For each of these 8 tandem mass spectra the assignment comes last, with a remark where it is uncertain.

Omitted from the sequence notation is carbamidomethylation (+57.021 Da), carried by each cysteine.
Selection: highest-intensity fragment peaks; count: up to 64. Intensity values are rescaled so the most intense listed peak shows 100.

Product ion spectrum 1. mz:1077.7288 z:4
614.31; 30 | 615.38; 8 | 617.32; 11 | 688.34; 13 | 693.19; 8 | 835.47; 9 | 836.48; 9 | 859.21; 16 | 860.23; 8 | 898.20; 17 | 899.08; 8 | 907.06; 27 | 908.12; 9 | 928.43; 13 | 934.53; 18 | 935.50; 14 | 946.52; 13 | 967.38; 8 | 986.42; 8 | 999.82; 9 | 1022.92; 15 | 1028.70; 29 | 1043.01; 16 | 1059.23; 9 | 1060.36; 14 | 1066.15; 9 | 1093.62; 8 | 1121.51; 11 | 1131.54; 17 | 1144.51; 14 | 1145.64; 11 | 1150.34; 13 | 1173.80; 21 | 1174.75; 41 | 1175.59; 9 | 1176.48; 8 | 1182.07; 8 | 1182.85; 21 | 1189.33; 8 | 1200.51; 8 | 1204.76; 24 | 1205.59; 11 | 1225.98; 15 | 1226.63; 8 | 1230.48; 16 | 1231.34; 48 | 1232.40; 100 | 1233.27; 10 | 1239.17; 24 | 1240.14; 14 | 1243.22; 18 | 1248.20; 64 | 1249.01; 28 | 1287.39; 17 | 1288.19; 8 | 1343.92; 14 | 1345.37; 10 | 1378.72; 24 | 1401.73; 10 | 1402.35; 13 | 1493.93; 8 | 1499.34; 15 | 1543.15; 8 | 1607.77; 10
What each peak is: [(614.31, "y5"), (615.38, "y5 13C"), (907.06, "y16++"), (928.43, "y8-H2O"), (946.52, "y8"), (1066.15, "b19-H2O++"), (1093.62, "y9"), (1131.54, "b20++"), (1144.51, "y20++"), (1232.40, "b33+++"), (1248.20, "b22++"), (1499.34, "b27++"), (1543.15, "b28++")]
Possible identities:
1) AHDDVADRN(+0.98)YGDETEEDSQLFSPPPPLSMFSNMPDQVR, probability 0.35
2) AHDDVADRNYGDETEEDSQLFSPPPPLSMFSNMPDQVR via the M+1 peak, probability 0.30
3) AHDDVADR(+0.98)NYGDETEEDSQLFSPPPPLSMFSNMPDQVR, probability 0.05

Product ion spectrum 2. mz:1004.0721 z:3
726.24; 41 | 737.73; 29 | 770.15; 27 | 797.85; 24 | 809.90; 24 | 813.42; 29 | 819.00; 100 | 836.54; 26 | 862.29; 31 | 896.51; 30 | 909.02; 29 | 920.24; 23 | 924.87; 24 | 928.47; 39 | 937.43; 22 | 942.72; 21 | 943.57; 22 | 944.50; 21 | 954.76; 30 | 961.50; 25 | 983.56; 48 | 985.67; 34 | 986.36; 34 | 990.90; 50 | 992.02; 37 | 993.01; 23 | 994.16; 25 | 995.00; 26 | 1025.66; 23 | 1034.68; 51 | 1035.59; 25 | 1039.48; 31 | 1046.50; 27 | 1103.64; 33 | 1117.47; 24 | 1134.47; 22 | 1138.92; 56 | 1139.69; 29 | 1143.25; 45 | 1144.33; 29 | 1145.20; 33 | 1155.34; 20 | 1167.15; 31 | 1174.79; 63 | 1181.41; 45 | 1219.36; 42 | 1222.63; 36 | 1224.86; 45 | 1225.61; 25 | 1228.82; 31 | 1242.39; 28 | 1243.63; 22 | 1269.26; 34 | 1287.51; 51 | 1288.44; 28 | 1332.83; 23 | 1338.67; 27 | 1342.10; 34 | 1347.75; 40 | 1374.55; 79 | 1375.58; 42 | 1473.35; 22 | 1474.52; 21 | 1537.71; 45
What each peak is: [(726.24, "y6"), (813.42, "y7"), (819.00, "y13++"), (862.29, "b16++"), (920.24, "b17++"), (928.47, "y8"), (943.57, "b9"), (990.90, "y17++"), (1025.66, "y18-H2O++"), (1034.68, "y18++"), (1117.47, "b11"), (1143.25, "b21++"), (1224.86, "b22++"), (1228.82, "y22++"), (1287.51, "y11"), (1288.44, "y11 13C"), (1374.55, "b14"), (1375.58, "b14 13C"), (1537.71, "b15")]
Possible identities:
1) YGSSCPSGFSSGSIYWDDEDSYNMNGK, probability 0.90
Mass error: +7.9 ppm | Backbone bonds with an ion: 12 of 26

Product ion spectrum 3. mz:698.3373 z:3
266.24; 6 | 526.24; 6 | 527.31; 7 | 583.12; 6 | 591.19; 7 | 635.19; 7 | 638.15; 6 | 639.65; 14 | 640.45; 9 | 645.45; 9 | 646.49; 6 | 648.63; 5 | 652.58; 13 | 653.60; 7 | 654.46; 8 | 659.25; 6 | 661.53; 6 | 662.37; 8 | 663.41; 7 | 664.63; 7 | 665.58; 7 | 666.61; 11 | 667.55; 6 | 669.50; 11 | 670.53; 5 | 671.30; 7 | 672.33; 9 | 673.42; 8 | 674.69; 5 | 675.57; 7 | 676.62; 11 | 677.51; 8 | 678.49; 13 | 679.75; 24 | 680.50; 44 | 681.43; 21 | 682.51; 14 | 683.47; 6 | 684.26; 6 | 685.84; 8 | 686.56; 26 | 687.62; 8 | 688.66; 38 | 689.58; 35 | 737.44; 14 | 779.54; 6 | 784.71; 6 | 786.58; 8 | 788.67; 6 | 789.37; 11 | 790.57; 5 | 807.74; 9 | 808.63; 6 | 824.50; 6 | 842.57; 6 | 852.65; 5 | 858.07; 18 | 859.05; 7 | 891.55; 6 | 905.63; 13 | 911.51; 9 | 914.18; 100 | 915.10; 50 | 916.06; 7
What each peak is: [(266.24, "b2"), (652.58, "y17+++"), (669.50, "b12-H2O++"), (678.49, "b12++"), (737.44, "y6"), (824.50, "y7"), (911.51, "y8"), (914.18, "y16++")]
Possible identities:
1) HKPDGFDQQQSSPLNTHR via the M+1 peak, probability 0.99
Backbone bonds with an ion: 5 of 17

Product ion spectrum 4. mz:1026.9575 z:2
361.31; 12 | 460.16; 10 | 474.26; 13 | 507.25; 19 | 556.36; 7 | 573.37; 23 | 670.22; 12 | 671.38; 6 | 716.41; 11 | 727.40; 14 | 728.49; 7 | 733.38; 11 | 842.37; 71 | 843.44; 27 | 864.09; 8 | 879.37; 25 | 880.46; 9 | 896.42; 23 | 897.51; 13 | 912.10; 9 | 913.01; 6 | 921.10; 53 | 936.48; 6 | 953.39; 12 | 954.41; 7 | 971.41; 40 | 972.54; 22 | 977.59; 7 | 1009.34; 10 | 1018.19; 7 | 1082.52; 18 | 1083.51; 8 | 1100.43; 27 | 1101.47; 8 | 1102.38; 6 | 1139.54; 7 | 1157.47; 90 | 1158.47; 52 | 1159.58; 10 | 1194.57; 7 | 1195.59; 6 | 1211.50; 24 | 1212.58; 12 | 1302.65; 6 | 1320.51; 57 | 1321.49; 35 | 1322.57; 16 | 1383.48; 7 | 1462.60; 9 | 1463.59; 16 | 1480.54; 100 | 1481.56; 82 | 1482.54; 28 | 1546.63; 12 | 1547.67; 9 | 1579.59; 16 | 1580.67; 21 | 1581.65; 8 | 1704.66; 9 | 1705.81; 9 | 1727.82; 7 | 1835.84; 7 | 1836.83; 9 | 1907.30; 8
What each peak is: [(474.26, "b4"), (507.25, "y5"), (556.36, "b5-NH3"), (573.37, "b5"), (670.22, "y6"), (671.38, "y6 13C"), (716.41, "b6-NH3"), (727.40, "y7"), (728.49, "y7 13C"), (733.38, "b6"), (842.37, "y8"), (843.44, "y8 13C"), (864.09, "y15++"), (879.37, "b7-NH3"), (880.46, "b7-NH3 13C"), (896.42, "b7"), (897.51, "b7 13C"), (912.10, "y16-H2O++"), (921.10, "y16++"), (936.48, "b8-NH3"), (953.39, "b8 or y9-H2O"), (971.41, "y9"), (972.54, "y9 13C"), (977.59, "y17++"), (1082.52, "b9"), (1083.51, "b9 13C"), (1100.43, "y10"), (1101.47, "y10 13C"), (1139.54, "y11-H2O"), (1157.47, "y11"), (1158.47, "y11 13C"), (1194.57, "b10-NH3"), (1195.59, "b10-NH3 13C"), (1211.50, "b10"), (1212.58, "b10 13C"), (1302.65, "y12-H2O"), (1320.51, "y12"), (1321.49, "y12 13C"), (1383.48, "b12"), (1462.60, "y13-H2O"), (1463.59, "y13-NH3"), (1480.54, "y13"), (1481.56, "y13 13C"), (1546.63, "b13"), (1547.67, "b13 13C"), (1579.59, "y14"), (1704.66, "b15"), (1705.81, "b15 13C"), (1835.84, "b16"), (1836.83, "b16 13C")]
Possible identities:
1) VINFVCYGEEN(+0.98)GYSAMAK, probability 0.95
Mass error: +1.7 ppm | Backbone bonds with an ion: 15 of 17

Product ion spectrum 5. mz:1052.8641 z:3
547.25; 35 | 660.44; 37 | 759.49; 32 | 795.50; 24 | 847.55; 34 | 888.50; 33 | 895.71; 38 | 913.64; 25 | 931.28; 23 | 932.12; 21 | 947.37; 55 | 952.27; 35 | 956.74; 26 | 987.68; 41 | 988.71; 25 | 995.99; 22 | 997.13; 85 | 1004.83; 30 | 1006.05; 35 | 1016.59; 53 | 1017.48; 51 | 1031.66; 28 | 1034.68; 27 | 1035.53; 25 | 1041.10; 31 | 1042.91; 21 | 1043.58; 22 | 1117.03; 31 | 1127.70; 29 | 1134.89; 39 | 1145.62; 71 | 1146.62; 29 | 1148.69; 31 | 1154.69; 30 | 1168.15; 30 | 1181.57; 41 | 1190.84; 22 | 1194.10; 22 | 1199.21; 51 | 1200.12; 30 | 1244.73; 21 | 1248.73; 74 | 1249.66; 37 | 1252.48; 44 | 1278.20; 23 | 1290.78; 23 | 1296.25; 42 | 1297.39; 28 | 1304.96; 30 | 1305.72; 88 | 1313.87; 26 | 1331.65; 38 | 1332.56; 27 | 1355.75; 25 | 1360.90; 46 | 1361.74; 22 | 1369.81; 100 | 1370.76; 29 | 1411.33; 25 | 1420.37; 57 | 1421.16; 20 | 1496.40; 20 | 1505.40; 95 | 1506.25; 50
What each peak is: [(547.25, "y5"), (660.44, "y6"), (759.49, "y7"), (847.55, "b16++"), (888.50, "y8"), (956.74, "b18++"), (995.99, "y18-NH3++ or y18-H2O++"), (1004.83, "y18++"), (1006.05, "b19++"), (1016.59, "y9"), (1127.70, "y10-H2O"), (1134.89, "b21++"), (1145.62, "y10"), (1146.62, "y10 13C"), (1148.69, "b11"), (1199.21, "b22++"), (1244.73, "y11"), (1248.73, "b23++"), (1313.87, "y24++"), (1331.65, "y12"), (1332.56, "y12 13C"), (1369.81, "b25++"), (1420.37, "b26++"), (1496.40, "b28-H2O++"), (1505.40, "b28++")]
Possible identities:
1) TDTVLPIHAEAPAFTEMSVEQEVLETGIK via the M+1 peak, probability 0.90
Backbone bonds with an ion: 14 of 28

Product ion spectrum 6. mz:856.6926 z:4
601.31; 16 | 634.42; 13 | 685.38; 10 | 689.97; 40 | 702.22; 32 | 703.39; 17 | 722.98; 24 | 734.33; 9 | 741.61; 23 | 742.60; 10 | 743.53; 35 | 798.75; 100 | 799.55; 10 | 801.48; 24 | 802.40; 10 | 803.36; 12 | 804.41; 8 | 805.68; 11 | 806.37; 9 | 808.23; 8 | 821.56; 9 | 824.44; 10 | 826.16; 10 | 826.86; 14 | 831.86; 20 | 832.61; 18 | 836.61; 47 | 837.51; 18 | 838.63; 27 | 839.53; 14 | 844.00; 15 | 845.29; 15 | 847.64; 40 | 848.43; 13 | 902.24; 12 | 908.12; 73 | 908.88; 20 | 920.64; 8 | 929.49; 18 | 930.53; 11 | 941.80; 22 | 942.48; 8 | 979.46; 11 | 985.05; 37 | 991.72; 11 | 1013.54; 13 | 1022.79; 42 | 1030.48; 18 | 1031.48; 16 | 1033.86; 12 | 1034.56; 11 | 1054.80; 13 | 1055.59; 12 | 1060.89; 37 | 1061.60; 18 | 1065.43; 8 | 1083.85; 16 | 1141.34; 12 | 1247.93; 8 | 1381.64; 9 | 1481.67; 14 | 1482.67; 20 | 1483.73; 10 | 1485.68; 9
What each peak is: [(601.31, "y5"), (634.42, "b11++"), (689.97, "b19+++"), (702.22, "y6"), (703.39, "y6 13C"), (798.75, "b22+++"), (801.48, "y7"), (802.40, "y7 13C"), (836.61, "b15++"), (908.12, "b25+++"), (920.64, "b17++"), (929.49, "y8"), (930.53, "y8 13C"), (979.46, "b9-H2O"), (1022.79, "b28+++"), (1030.48, "y9"), (1060.89, "b29+++"), (1083.85, "b20++"), (1247.93, "b23++")]
Possible identities:
1) SVHCVTSEPNRPPPLPAQVVNLTQVTENNPK via the M+1 peak, probability 0.45
2) SVHCVTSEPN(+0.98)RPPPLPAQVVNLTQVTENNPK, probability 0.15
3) SVHCVTSEPNRPPPLPAQ(+0.98)VVNLTQVTENNPK, probability 0.15

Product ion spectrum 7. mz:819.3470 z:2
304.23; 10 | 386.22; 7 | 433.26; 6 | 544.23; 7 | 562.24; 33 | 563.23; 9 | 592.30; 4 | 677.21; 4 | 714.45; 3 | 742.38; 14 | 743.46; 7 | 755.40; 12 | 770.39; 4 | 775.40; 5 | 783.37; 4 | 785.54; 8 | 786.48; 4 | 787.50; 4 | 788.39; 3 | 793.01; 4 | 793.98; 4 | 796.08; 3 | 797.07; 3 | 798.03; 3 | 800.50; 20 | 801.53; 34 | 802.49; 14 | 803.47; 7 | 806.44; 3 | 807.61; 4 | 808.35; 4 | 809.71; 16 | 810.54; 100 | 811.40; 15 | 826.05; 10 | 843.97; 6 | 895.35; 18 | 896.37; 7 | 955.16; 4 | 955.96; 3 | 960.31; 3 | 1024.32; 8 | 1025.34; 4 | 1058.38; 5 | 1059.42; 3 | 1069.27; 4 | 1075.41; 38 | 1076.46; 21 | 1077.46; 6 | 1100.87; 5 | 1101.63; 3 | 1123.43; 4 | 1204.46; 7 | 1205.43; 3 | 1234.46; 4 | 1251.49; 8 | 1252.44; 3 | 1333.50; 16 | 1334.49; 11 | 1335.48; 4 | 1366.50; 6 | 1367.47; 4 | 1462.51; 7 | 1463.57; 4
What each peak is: [(304.23, "y2"), (386.22, "b3"), (433.26, "y3"), (544.23, "y4-H2O"), (562.24, "y4"), (563.23, "y4 13C"), (677.21, "y5"), (742.38, "b6"), (743.46, "b6 13C"), (808.35, "y6"), (809.71, "p-H2O++"), (895.35, "y7"), (896.37, "y7 13C"), (960.31, "b8"), (1024.32, "y8"), (1025.34, "y8 13C"), (1058.38, "b9-NH3"), (1059.42, "b9-NH3 13C"), (1075.41, "b9"), (1076.46, "b9 13C"), (1123.43, "y9"), (1204.46, "b10"), (1205.43, "b10 13C"), (1234.46, "y10-NH3"), (1251.49, "y10"), (1252.44, "y10 13C"), (1333.50, "b11"), (1334.49, "b11 13C"), (1366.50, "y11"), (1367.47, "y11 13C"), (1462.51, "b12"), (1463.57, "b12 13C")]
Possible identities:
1) NRDQVESMDEEER via the M+1 peak, probability 0.99
Backbone bonds with an ion: 11 of 12

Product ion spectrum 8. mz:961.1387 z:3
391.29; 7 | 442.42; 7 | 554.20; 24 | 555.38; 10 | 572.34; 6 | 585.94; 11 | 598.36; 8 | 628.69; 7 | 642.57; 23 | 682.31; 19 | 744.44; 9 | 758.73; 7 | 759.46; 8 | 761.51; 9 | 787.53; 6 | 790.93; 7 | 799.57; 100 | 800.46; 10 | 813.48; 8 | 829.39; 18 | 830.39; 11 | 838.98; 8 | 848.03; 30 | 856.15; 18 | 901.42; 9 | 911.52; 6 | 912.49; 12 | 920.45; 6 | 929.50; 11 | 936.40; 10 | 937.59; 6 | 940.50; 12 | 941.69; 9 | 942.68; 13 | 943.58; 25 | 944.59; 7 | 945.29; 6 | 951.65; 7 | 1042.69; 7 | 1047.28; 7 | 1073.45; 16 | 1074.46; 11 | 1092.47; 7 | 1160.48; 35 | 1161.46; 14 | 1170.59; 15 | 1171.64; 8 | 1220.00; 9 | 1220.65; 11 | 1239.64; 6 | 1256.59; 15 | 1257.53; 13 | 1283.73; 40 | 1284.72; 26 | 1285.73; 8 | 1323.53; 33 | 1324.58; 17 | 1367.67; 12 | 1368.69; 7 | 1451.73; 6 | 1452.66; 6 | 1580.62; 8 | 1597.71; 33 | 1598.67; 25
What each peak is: [(442.42, "y4"), (572.34, "b5"), (585.94, "b11++"), (642.57, "b12++"), (759.46, "a7"), (799.57, "y14++"), (856.15, "y15++"), (901.42, "y8"), (912.49, "b9-NH3"), (929.50, "b9"), (1042.69, "b10"), (1170.59, "b11"), (1171.64, "b11 13C"), (1220.00, "b22++"), (1239.64, "y11-NH3"), (1256.59, "y11"), (1257.53, "y11 13C"), (1283.73, "b12"), (1284.72, "b12 13C"), (1367.67, "y25-H2O++ or y12-H2O"), (1580.62, "y14-NH3"), (1597.71, "y14"), (1598.67, "y14 13C")]
Possible identities:
1) KMAIQQSAALQIPDEPEENSEEPVAR via the M+1 peak, probability 0.85
Backbone bonds with an ion: 8 of 25

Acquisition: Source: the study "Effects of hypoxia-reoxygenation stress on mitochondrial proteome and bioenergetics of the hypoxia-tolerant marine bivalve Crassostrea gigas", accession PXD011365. The origin of the sample is Magallana gigas. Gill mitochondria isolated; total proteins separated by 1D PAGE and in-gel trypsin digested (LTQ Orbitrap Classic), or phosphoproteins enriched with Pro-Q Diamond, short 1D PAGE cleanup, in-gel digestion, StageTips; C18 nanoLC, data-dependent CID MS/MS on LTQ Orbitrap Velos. The peptides result from digestion with trypsin. Expect fragment mass errors of up to 0.5 m/z.